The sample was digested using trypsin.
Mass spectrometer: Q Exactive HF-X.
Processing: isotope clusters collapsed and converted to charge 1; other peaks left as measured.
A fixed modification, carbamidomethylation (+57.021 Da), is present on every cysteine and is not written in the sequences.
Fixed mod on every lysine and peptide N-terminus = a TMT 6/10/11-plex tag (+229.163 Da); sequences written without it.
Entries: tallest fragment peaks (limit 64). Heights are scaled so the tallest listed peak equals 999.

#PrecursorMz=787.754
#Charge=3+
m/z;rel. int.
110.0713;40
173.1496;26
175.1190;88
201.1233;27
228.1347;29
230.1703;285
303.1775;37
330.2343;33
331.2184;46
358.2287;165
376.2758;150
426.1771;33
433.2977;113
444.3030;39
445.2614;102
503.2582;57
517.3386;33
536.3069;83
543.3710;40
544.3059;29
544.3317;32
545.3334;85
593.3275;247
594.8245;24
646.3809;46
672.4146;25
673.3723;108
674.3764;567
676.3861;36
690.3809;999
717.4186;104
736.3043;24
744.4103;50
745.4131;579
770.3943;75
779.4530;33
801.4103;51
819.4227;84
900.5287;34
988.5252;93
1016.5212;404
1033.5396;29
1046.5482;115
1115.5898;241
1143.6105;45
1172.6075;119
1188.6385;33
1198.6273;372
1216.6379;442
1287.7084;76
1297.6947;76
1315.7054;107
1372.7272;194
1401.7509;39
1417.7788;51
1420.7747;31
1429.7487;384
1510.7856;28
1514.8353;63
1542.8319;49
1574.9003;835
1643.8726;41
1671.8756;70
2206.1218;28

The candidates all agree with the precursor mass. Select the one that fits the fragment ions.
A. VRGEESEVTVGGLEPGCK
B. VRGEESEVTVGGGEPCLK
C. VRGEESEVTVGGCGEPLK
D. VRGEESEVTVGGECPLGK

(A)
Matching the b and y ions to the spectrum gives 15 for A, 9 for B, 10 for C and 10 for D.

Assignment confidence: 99%
Annotation:
int(VT): 201.12
int(GGL): 228.13
whole tag: 230.17
y(1): 376.28
y(2): 536.31
y(3): 593.33
y(11)^2+: 673.37
y(4): 690.38
y(5)-H2O: 801.41
y(5): 819.42
a(7): 988.53
b(7): 1016.52
y(8): 1046.55
b(8): 1115.59
a(9): 1188.64
b(9)-H2O: 1198.63
b(9): 1216.64
a(10): 1287.71
b(10)-H2O: 1297.69
b(10): 1315.71
b(11): 1372.73
a(12): 1401.75
b(12): 1429.75
a(13): 1514.84
b(13): 1542.83
a(14): 1643.87
b(14): 1671.88